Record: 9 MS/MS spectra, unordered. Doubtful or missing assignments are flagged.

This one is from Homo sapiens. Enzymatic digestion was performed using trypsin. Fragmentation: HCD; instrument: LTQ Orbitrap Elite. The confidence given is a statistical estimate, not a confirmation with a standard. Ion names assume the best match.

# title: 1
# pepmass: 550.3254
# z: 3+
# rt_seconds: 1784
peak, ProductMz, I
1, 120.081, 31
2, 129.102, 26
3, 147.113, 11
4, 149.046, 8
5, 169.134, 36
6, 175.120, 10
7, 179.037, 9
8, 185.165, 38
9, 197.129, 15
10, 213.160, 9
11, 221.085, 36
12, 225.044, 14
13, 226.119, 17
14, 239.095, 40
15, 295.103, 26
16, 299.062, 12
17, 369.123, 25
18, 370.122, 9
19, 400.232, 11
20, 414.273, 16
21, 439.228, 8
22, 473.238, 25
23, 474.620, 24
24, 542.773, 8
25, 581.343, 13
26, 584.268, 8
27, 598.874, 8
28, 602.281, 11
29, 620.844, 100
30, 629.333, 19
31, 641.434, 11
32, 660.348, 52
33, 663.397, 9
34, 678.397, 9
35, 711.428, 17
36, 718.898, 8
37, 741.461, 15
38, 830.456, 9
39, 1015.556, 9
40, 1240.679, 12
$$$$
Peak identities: y(1) = 175.120 | y(3) = 400.232 | y(5) = 660.348 | y(7) = 830.456 | y(10) = 1240.679 | y(10)^2 = 620.844 | y(12)^2 = 718.898 | b(2) = 213.160 | a(2) = 185.165 | internal-PQK(cam)AV = 581.343 | internal-PVPQK(cam)A = 678.397
Putative IDs:
1. VLPVPQK(cam)AVPYPQR	75%

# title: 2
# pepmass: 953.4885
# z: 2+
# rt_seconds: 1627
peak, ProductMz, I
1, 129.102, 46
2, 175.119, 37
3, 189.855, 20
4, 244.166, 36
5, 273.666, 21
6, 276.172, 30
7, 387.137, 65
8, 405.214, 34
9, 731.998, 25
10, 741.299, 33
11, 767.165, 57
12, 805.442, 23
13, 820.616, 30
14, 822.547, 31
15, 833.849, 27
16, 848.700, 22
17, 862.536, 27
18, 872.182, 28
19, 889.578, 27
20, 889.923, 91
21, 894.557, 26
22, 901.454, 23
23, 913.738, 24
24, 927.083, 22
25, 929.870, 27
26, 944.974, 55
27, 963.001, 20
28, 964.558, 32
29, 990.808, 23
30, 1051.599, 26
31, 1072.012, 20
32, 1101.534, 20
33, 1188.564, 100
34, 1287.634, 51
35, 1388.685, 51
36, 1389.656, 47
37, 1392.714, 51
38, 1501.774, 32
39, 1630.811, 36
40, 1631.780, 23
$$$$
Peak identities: y(1) = 175.119 | y(10) = 1101.534 | y(11) = 1188.564 | y(12) = 1287.634 | y(13) = 1388.685 | y(14) = 1501.774 | y(15) = 1630.811 | b(2) = 276.172 | b(3) = 405.214 | b(7) = 805.442 | prec-17^2 = 944.974
Putative IDs:
1. FKELTVSNNDINEAGVR	90%
Theoretical neutral mass: 1904.9592 Da; Mass error: +1.7 ppm; Bond coverage: 7 of 16; Protein match: Ribonuclease inhibitor (RNH1, P13489); Location: 172-188; Peptide ends: one end was not made by the enzyme

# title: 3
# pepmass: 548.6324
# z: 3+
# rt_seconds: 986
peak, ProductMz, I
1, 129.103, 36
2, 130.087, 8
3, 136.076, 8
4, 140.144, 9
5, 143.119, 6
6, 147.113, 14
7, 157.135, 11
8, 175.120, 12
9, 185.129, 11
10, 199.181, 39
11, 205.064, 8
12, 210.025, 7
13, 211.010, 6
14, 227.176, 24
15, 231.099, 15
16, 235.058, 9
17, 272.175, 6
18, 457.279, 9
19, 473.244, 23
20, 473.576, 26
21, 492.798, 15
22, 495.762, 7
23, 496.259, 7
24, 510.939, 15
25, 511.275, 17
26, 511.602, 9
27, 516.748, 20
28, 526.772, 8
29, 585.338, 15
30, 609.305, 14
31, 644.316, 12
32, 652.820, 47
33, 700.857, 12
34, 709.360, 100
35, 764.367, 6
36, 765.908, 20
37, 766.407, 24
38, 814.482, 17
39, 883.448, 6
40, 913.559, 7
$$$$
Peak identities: y(1) = 175.120 | y(2) = 272.175 | y(8)^2 = 516.748 | y(9)^2 = 609.305 | y(10)^2 = 652.820 | y(11)^2 = 709.360 | y(11)^3 = 473.244 | y(12)^2 = 765.908 | y(12)^3 = 510.939 | b(2) = 227.176 | y(10)-17^2 = 644.316 | y(11)-17^2 = 700.857 | a(2) = 199.181 | Y immonium = 136.076 | y(11)^3 iso1 = 473.576 | y(12)^3 iso1 = 511.275 | y(12)^2 iso1 = 766.407
Putative IDs:
1. LLLSK(cam)GHSC(cam)YRPR	40%
2. LLLSKGH(cam)SC(cam)YRPR	35%

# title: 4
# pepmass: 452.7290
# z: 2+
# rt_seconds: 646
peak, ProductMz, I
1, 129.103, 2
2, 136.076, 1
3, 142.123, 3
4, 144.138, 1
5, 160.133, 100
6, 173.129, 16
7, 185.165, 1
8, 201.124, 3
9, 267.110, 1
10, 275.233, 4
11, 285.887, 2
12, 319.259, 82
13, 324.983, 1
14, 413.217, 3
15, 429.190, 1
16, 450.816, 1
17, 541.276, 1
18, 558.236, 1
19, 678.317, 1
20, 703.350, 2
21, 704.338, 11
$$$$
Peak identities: y(3) = 413.217 | y(4) = 541.276 | y(5) = 704.338 | b(2) = 201.124 | y(1)-18 = 129.103 | a(2) = 173.129 | Y immonium = 136.076
Putative IDs:
1. TVYQHQ(deam)K	60%

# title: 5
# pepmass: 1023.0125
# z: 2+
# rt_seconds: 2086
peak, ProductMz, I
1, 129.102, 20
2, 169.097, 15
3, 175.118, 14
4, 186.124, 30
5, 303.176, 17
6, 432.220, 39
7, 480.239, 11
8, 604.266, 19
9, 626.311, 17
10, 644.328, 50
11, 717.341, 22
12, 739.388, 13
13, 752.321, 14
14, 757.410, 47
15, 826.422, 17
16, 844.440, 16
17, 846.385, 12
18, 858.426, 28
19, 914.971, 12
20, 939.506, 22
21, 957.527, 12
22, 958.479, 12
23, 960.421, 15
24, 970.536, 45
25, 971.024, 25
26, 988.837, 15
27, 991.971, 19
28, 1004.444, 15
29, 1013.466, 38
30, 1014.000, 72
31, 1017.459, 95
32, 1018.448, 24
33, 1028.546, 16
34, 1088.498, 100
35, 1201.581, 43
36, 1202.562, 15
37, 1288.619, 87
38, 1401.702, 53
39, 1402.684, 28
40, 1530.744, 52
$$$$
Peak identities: none made
Putative IDs: no confident match

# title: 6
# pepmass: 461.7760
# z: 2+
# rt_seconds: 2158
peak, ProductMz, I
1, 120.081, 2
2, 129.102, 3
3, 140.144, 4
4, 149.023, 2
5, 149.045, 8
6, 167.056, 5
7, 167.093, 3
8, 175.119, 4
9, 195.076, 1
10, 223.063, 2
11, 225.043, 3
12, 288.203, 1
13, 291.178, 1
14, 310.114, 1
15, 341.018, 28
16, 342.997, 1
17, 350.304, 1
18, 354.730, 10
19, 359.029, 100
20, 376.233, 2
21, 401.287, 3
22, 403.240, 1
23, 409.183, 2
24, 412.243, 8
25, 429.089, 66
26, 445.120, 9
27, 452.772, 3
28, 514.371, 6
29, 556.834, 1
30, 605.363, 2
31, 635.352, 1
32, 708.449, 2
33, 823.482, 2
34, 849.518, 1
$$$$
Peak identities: y(1) = 175.119 | y(2) = 288.203 | y(3) = 401.287 | y(4) = 514.371 | y(5) = 708.449 | y(5)^2 = 354.730 | y(6) = 823.482 | y(6)^2 = 412.243 | b(3) = 409.183 | b(5) = 635.352 | y(6)-18^2 = 403.240 | prec-18^2 = 452.772
Putative IDs:
1. VDH(cam)LLLR	40%

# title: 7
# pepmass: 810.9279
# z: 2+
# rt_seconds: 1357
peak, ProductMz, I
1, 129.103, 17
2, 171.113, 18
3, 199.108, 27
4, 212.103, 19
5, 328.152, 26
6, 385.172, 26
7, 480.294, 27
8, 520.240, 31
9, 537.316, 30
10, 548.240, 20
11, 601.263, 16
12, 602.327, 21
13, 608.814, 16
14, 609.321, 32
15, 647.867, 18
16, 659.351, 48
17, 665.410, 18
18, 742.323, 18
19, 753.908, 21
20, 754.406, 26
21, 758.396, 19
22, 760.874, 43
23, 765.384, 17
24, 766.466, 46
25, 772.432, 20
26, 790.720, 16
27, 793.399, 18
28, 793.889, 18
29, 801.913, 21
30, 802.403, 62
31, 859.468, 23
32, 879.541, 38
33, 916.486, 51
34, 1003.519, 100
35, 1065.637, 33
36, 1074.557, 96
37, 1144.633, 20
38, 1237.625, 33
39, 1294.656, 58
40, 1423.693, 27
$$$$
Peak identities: y(4) = 537.316 | y(5) = 665.410 | y(6) = 766.466 | y(7) = 879.541 | y(8) = 1065.637 | y(10)^2 = 647.867 | y(12)^2 = 753.908 | b(2) = 212.103 | b(6) = 742.323 | y(1)-18 = 129.103 | y(12)^2 iso1 = 754.406
Putative IDs:
1. NPDTQWITKPVH(cam)K	35%
2. NPDTQWITK(cam)PVHK	35%

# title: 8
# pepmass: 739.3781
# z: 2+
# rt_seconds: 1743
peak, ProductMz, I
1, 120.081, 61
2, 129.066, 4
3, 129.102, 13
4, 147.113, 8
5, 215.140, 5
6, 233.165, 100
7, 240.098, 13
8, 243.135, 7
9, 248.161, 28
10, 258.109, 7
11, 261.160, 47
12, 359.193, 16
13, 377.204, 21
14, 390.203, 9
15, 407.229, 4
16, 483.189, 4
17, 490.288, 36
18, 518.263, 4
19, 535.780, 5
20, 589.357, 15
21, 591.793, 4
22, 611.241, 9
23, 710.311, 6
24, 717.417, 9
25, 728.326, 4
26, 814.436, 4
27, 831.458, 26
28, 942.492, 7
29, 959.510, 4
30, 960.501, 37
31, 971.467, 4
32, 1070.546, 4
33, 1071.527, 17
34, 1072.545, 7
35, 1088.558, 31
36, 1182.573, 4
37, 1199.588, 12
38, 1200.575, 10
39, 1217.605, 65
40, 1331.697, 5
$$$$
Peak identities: y(1) = 147.113 | y(2) = 248.161 | y(3) = 377.204 | y(4) = 490.288 | y(5) = 589.357 | y(6) = 717.417 | y(7) = 831.458 | y(8) = 960.501 | y(9) = 1088.558 | y(10) = 1217.605 | b(2) = 261.160 | b(3) = 390.203 | b(4) = 518.263 | y(1)-18 = 129.102 | y(3)-18 = 359.193 | y(7)-17 = 814.436 | y(7)-18^2 = 407.229 | y(8)-18 = 942.492 | y(9)-18 = 1070.546 | y(9)-17 = 1071.527 | y(9)-18^2 = 535.780 | y(10)-18 = 1199.588 | y(10)-17 = 1200.575 | a(2) = 233.165 | internal-LE-28 = 215.140 | internal-EQ-18 = 240.098 | internal-LE = 243.135 | internal-EQ = 258.109 | F immonium = 120.081
Putative IDs:
1. FLEQQ(deam)NQVLETK	99%
Theoretical neutral mass: 1476.7460 Da; Mass error: -3.0 ppm; Bond coverage: 10 of 11

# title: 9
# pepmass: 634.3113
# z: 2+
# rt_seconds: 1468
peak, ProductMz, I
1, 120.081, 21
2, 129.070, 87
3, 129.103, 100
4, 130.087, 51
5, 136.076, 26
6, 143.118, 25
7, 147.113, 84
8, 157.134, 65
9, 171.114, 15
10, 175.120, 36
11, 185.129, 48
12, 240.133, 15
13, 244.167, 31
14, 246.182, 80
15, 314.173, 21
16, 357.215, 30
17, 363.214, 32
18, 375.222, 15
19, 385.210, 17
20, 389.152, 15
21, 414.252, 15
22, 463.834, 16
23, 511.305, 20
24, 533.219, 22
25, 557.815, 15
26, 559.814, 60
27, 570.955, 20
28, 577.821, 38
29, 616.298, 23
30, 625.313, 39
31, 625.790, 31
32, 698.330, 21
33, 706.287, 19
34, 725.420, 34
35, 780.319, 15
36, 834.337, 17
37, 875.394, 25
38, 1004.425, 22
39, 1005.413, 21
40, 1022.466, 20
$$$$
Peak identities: y(1) = 147.113 | y(2) = 246.182 | y(3) = 375.222 | y(6) = 698.330 | b(2) = 185.129 | b(3) = 314.173 | b(4) = 385.210 | b(8) = 780.319 | y(1)-18 = 129.103 | y(1)-17 = 130.087 | y(3)-18 = 357.215 | b(9)-18 = 875.394 | b(10)-18 = 1004.425 | b(10)-17 = 1005.413 | a(2) = 157.134 | prec-18^2 = 625.313 | prec-17^2 = 625.790
Putative IDs:
1. ALEAANGELEVK and an aluminium ion in place of three protons (+23.958 Da), position not fixed by the fragments	90%
Protein match: Keratin, type I cytoskeletal 19 (KRT19, P08727); Location: 100-111